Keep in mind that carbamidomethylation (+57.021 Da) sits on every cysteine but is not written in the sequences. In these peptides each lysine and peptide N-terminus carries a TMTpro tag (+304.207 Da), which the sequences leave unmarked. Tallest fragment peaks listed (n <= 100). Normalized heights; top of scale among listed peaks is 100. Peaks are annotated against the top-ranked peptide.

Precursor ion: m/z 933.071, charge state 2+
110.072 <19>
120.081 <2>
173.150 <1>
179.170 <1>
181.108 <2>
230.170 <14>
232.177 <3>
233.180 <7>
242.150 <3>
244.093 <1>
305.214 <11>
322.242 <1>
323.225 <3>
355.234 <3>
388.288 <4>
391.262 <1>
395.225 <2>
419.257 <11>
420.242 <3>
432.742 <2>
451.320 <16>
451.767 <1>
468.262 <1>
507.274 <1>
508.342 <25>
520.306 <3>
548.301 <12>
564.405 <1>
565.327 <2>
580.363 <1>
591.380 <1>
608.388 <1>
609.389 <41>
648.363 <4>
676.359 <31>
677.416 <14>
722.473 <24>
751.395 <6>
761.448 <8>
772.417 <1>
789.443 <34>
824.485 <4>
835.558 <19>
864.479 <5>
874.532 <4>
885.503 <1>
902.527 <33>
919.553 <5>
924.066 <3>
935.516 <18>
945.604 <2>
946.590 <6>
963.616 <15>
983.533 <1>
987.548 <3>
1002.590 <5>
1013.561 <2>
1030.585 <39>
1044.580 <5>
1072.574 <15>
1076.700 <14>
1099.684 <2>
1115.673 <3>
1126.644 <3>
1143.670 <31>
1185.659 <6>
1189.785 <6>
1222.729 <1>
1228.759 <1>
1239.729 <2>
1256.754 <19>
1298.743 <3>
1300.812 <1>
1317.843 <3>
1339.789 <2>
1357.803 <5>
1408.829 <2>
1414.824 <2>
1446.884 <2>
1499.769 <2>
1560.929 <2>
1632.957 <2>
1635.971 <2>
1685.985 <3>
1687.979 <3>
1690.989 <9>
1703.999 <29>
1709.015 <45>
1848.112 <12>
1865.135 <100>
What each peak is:
y1 +K 451.320
y2 +G 508.342
y3 +T 609.389
y4 +I 722.473
y5 +L 835.558
y6 +Q 963.616
y7 +L 1076.700
y8 +L 1189.785
y9 +Q 1317.843
y10 +E 1446.884
b1 +N 419.257
b2 +E 548.301
b3 +Q 676.359
b4 +L 789.443
b5 +L 902.527
b6 +Q 1030.585
b7 +L 1143.670
b8 +I 1256.754
b9 +T 1357.803
b10 +G 1414.824
y3-H2O 591.380
y6-H2O 945.604
y6-NH3 946.590
y9-NH3 1300.812
b4-NH3 772.417
b5-NH3 885.503
b6-NH3 1013.561
b7-NH3 1126.644
b8-NH3 1239.729
b9-H2O 1339.789
a1 391.262
a2 520.306
a3 648.363
a4 761.448
a5 874.532
a6 1002.590
a7 1115.673
a8 1228.759
prec-H2O++ 924.066
prec 1865.135
internal QL 242.150
internal QLL 355.234
whole tag 305.214
Candidate: NEQLLQLITGK
Reliability: very strong, 99%
Explained intensity: 67%
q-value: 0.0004
Protein match: Kinectin isoform X1 (KTN1, A0A9F2NVD8)
Protein's organism: Python bivittatus
Measured neutral mass: 1864.127 Da
Order not fixed by the main ion series: none

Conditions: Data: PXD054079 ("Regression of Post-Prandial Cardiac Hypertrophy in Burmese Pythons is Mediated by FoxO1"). Sample from Python bivittatus. Conditions of this sample: material: heart ventricle tissue; mixed: pooled feeding timepoints (TMT multiplex). The digestion used trypsin. The instrument was Q Exactive HF-X. Fragment m/z values are singly charged equivalents where a charge could be assigned, and as recorded otherwise.